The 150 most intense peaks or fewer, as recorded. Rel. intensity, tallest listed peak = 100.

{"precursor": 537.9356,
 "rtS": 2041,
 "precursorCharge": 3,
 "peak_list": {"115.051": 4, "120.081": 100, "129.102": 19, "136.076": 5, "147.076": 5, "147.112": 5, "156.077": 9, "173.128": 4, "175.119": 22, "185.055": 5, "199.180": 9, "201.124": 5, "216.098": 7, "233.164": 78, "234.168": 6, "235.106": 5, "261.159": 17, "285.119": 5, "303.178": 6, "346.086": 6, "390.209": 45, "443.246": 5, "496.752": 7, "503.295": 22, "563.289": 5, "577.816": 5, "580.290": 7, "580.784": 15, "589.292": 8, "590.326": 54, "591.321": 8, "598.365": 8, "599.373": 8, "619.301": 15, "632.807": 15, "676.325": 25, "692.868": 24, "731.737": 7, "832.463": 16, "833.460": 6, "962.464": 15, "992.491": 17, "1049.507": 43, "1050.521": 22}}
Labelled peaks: 120.081 -> imm. F, 173.128 -> int(SI-CO), 175.119 -> y1, 201.124 -> int(SI), 216.098 -> int(SQ), 233.164 -> a2, 234.168 -> a2 isotope, 235.106 -> int(FS), 261.159 -> b2, 303.178 -> y2, 390.209 -> y3, 496.752 -> y7^2+, 503.295 -> y4, 563.289 -> b5, 580.290 -> y9-H2O^2+, 580.784 -> y9-NH3^2+, 589.292 -> y9^2+, 590.326 -> y5, 632.807 -> y10^2+, 676.325 -> y11^2+, 832.463 -> y6, 833.460 -> y6 isotope, 992.491 -> y7, 1049.507 -> y8
Assignment: LFSSQGC[+57.0215]K[+114.0429]SISQR - 99%
Modified residues: carbamidomethylation on C7 and a diglycine remnant of ubiquitin on K8
Chemical formula: C66H110N22O23S
Calculated monoisotopic mass: 1610.7835 Da
Error: +0.9 ppm
Intensity explained: 74%
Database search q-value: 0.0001
Protein match: Torsin-3A (Tor3a, Q9ER38)
Position in protein: 367-379
Organism: Mus musculus
Order taken from the database: L1-F2

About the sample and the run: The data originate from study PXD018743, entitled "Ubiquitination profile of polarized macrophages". The material is from Mus musculus. Sample conditions: material: macrophages; treatment: interleukin-4; extract: K-ε-GG ubiquitin remnant peptide enrichment. Protein cleavage by trypsin. Mass spectrometer Q Exactive, fragmentation HCD.